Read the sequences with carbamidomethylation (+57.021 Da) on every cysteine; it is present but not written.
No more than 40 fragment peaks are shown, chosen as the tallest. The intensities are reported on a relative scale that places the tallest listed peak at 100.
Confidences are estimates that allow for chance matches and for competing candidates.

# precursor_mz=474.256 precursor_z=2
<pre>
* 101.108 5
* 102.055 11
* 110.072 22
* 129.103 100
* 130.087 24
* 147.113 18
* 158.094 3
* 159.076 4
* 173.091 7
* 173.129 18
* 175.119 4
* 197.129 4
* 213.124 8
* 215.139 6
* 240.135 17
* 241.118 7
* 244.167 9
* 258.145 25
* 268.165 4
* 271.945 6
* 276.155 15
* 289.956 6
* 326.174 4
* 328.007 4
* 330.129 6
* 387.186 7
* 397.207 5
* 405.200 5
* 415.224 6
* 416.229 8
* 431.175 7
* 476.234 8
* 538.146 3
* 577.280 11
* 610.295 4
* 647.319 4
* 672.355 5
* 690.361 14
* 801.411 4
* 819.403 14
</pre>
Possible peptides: {"KELTAEEK": "99%"}
PTMs: none; Chemical formula: C40H70N10O16; Share of listed intensity explained: 71%; Cleavages seen: 7 of 7; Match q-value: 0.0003
Peak identities: 101.11 = a1+, 102.06 = immonium E, 129.10 = y1-H2O+, 130.09 = y1-NH3+, 147.11 = y1+, 173.09 = int(TA), 197.13 = int(LT-H2O), 215.14 = int(LT), 240.14 = b2-H2O+, 241.12 = b2-NH3+, 258.15 = b2+, 276.16 = y2+, 330.13 = int(AEE), 387.19 = y3-H2O+, 405.20 = y3+, 431.18 = int(TAEE), 476.23 = y4+, 577.28 = y5+, 672.36 = b6+, 690.36 = y6+, 819.40 = y7+

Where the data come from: Species sampled: Arabidopsis thaliana. Conditions of this sample: genotype: FER-GFP transgenic; treatment: FER-GFP pull-down. Enzyme used for proteolysis: trypsin. Which instrument and fragmentation? Q Exactive Plus and HCD.